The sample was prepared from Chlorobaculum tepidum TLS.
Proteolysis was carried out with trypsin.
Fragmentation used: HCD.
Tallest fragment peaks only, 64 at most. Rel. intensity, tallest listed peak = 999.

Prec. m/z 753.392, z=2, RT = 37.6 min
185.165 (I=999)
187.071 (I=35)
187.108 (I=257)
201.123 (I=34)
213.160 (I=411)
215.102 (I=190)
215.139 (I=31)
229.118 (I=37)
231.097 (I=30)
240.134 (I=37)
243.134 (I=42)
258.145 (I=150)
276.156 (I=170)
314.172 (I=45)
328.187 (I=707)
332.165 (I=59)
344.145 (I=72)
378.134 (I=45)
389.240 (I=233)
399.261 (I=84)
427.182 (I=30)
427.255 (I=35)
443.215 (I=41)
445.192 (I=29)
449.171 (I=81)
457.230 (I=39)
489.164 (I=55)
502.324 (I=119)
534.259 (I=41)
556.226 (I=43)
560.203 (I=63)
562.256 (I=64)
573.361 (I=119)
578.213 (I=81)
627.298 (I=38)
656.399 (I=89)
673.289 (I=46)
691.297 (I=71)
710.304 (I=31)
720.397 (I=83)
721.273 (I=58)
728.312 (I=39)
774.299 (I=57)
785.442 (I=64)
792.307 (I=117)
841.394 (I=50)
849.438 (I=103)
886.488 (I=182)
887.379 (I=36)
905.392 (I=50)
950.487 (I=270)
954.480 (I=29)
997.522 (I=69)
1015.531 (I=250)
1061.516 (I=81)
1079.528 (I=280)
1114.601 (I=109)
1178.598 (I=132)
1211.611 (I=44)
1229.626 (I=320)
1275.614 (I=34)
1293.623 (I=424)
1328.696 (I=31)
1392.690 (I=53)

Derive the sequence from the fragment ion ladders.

The precursor at m/z 753.392, charge 2+, has a neutral mass of 1504.769 Da.

From the C-terminus, the y series, with water plus one proton (19.018) as its origin:
y2 276.156: +257.138 = tentatively E + K, or R + T, order unknown
y3 389.240: +113.084 = L/I
y4 502.324: +113.084 = L/I
y5 573.361: +71.037 = A
y6 720.397: +147.036 = M(+15.99)
y7 849.438: +129.041 = E
y8 950.487: +101.049 = T
y9 1079.528: +129.041 = E
y10 1178.598: +99.070 = V
y11 1293.623: +115.025 = D
y12 1392.690: +99.067 = V
Remainder from the last y ion to MH+: 113.09 = L/I

b fragments, read from the N-terminus, starting with one proton (1.007):
b2 213.160: +212.153 = tentatively L/I + V, order unknown
b3 328.187: +115.027 = D
b4 427.255: +99.068 = V

Together the steps give LVDVETEM[Oxidation]ALL{257.138}, with each open stretch written as its mass. Each L may be isoleucine.

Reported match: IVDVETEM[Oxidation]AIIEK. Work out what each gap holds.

The gap of 257.138 is EK, calculated 257.138.
Whole peptide: calculated 1504.769 Da, measured 1504.769.

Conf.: high
Fragment ions:
mz,ion
276.16,y2
389.24,y3
502.32,y4
573.36,y5
720.40,y6
849.44,y7
950.49,y8
1079.53,y9
1178.60,y10
1293.62,y11
1392.69,y12
213.16,b2
328.19,b3
427.26,b4
258.15,y2-H2O
656.40,y6-CH4SO
785.44,y7-CH4SO
886.49,y8-CH4SO
1015.53,y9-CH4SO
1061.52,y9-H2O
1114.60,y10-CH4SO
1229.63,y11-CH4SO
1275.61,y11-H2O
1328.70,y12-CH4SO
185.17,a2
399.26,a4
187.11,internal VD-CO
201.12,internal VE-CO
215.10,internal VD
215.14,internal IE-CO
229.12,internal VE
231.10,internal ET
243.13,internal IE
314.17,internal VDV
332.17,internal M[Oxidation]AI
344.15,internal DVE
378.13,internal TEM[Oxidation]
443.22,internal VDVE
445.19,internal DVET
449.17,internal TEM[Oxidation]A